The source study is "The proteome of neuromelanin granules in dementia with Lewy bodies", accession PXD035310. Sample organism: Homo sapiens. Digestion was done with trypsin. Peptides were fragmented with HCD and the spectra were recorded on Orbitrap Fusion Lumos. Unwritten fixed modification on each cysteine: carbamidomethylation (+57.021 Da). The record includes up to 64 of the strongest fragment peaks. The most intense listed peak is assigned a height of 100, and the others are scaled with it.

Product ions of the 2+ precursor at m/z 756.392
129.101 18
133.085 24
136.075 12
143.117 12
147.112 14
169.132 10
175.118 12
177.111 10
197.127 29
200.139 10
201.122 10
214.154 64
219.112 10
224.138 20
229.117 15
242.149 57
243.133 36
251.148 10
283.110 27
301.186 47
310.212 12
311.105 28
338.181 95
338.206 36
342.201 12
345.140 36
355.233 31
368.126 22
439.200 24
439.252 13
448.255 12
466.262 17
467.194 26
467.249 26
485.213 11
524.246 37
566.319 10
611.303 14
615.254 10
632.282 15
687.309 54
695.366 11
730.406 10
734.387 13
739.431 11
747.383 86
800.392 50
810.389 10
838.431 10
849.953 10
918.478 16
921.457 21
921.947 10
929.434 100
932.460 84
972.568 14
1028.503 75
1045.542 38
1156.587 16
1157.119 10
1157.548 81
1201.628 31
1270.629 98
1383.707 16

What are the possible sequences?
QLLEVELYADYR 99%

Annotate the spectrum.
{"y1+": 175.118, "y2+": 338.181, "y4+": 524.246, "y5+": 687.309, "y6+": 800.392, "y7+": 929.434, "y8+": 1028.503, "y9+": 1157.548, "y10+": 1270.629, "y11+": 1383.707, "b2+": 242.149, "b3+": 355.233, "b2-H2O+": 224.138, "b3-NH3+": 338.206, "b4-H2O+": 466.262, "b4-NH3+": 467.249, "b5-NH3+": 566.319, "b6-NH3+": 695.366, "b10-H2O+": 1156.587, "a2+": 214.154, "parent-H2O++": 747.383, "internal EV-CO": 201.122, "internal EV": 229.117, "internal LE": 243.133, "internal LEV": 342.201, "Imm-Y": 136.075}

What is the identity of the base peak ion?
Identity of m/z 929.434: y7+ - the last 7 residues (ELYADYR), charge 1+.

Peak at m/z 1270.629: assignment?
m/z 1270.629 is assigned as y10+, that is, the last 10 residues (LEVELYADYR), charge 1+.